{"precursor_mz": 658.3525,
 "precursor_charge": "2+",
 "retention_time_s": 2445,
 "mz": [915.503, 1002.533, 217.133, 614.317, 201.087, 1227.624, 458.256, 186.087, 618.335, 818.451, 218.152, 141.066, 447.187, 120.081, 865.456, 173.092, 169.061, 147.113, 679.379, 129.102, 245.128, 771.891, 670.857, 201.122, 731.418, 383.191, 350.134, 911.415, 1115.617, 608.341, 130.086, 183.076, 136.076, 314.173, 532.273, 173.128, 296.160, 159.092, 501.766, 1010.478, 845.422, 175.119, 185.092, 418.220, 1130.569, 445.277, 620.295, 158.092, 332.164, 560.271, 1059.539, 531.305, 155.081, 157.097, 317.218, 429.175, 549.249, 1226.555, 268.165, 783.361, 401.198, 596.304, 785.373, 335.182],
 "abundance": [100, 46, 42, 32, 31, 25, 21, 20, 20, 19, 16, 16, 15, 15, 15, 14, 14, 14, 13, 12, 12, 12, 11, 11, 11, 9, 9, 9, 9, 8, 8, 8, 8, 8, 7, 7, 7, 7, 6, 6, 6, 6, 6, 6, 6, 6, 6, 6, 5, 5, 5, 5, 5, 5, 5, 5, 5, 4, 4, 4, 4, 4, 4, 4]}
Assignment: EALSPSLSLGWR (confidence 70%); else EAISPSVTLGWR (confidence 30%)
The evidence is split between these peptides.
Fragment matches, assuming the first: 915.503 (y8+), 1002.533 (y9+), 201.087 (b2+), 458.256 (y8++), 618.335 (y5+), 818.451 (y7+), 173.092 (a2+), 201.122 (internal-LS), 731.418 (y6+), 383.191 (b4-H2O+), 1115.617 (y10+), 183.076 (b2-H2O+), 314.173 (b3+), 173.128 (internal-LS-CO), 296.160 (b3-H2O+), 159.092 (imm(W)), 501.766 (y9++), 175.119 (y1+), 185.092 (internal-SP), 418.220 (y3+), 158.092 (y1-NH3+), 531.305 (y4+), 157.097 (internal-SP-CO), 401.198 (b4+)

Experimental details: Proteolytic enzyme: trypsin. Fragmentation: HCD; instrument: Q Exactive HF.